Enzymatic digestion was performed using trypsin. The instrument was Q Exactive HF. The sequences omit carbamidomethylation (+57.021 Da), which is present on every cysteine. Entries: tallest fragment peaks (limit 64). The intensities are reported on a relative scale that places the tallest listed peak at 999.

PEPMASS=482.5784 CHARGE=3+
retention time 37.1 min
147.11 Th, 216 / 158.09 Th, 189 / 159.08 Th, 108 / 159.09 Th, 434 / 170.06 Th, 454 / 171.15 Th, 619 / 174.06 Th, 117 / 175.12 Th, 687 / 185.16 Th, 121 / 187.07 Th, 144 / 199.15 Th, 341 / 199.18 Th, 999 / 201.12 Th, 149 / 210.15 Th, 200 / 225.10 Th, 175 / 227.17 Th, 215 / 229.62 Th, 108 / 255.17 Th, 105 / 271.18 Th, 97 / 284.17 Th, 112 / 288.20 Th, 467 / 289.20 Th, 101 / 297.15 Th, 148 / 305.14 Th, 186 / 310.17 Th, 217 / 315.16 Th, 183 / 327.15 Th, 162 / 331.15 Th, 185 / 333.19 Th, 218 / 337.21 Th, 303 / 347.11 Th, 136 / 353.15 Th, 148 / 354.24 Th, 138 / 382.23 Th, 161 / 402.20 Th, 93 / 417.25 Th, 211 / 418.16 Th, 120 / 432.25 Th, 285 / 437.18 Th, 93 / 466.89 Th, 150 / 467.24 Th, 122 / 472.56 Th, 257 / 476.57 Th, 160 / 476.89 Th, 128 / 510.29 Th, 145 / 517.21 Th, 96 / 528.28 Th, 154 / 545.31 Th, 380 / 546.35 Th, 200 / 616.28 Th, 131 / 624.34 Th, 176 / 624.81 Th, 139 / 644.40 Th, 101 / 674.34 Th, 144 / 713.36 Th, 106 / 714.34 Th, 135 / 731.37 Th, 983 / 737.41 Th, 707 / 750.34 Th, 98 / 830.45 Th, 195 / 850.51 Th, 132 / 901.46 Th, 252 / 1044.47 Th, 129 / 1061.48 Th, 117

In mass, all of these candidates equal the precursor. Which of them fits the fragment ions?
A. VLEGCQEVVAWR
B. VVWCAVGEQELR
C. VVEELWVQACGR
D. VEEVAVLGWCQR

Answer: B, VVWCAVGEQELR.

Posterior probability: 0.99
Peak identities:
| m/z | ion |
|---|---|
| 158.09 | y1-NH3 |
| 159.08 | int GE-CO |
| 159.09 | Imm-W |
| 171.15 | a2 |
| 175.12 | y1 |
| 187.07 | int GE |
| 199.15 | b2 |
| 271.18 | y2-NH3 |
| 288.20 | y2 |
| 331.15 | int CAV |
| 347.11 | int WC |
| 417.25 | y3 |
| 418.16 | int WCA |
| 476.57 | precursor-H2O+++ |
| 476.89 | precursor-NH3+++ |
| 528.28 | y4-NH3 |
| 545.31 | y4 |
| 616.28 | b5 |
| 674.34 | y5 |
| 713.36 | y6-H2O |
| 714.34 | y6-NH3 |
| 731.37 | y6 |
| 830.45 | y7 |
| 901.46 | y8 |
| 1044.47 | y9-NH3 |
| 1061.48 | y9 |